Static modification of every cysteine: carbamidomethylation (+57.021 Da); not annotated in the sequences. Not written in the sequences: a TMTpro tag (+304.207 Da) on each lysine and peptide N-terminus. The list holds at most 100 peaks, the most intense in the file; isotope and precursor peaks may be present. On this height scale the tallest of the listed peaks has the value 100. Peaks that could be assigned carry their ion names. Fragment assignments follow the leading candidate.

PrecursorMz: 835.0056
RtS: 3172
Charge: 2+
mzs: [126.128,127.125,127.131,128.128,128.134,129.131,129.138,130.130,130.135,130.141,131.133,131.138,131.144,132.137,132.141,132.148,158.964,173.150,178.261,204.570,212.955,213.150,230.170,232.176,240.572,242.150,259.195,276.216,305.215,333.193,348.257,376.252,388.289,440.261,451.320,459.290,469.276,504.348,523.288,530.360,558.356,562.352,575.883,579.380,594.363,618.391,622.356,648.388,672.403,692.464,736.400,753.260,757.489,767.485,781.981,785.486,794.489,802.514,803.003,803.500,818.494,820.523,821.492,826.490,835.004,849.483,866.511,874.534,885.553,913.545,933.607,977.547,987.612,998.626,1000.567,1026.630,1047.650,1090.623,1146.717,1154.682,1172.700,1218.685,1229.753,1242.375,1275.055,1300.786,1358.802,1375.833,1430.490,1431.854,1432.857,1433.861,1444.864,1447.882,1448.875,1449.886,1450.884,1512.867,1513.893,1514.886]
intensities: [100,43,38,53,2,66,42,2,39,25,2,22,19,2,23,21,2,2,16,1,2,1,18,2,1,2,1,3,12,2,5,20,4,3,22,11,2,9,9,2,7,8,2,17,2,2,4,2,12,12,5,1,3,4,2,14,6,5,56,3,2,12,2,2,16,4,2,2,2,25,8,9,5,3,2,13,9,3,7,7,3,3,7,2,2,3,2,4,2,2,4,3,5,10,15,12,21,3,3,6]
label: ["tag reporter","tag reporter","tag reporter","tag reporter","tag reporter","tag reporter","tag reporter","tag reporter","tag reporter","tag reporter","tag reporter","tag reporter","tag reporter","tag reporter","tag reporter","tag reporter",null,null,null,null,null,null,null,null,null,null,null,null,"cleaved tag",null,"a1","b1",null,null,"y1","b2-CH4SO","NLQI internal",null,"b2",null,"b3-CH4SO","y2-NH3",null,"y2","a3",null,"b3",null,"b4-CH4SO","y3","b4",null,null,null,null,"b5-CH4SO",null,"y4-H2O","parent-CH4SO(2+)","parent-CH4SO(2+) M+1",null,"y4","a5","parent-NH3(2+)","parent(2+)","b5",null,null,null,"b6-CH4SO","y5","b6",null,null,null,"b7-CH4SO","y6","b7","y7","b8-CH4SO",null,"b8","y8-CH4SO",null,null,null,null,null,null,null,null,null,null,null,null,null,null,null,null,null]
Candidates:
* AM[+15.9949]VNLQIQK, 99%
Modified residues: oxidation on M2
Monoisotopic mass: 1667.9890 Da
Mass error: +4.6 ppm
Explained intensity: 80%
Protein match: CDGSH iron-sulfur domain-containing protein 1 (Cisd1, Q91WS0)
Location: 43-51
Order taken from the database: none

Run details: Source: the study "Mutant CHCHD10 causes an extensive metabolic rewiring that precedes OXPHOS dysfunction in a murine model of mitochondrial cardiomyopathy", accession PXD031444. organism=Mus musculus. The sample: material: heart. Proteins were subjected to digestion with trypsin. Fragmentation by HCD; spectra measured on Orbitrap Fusion Lumos.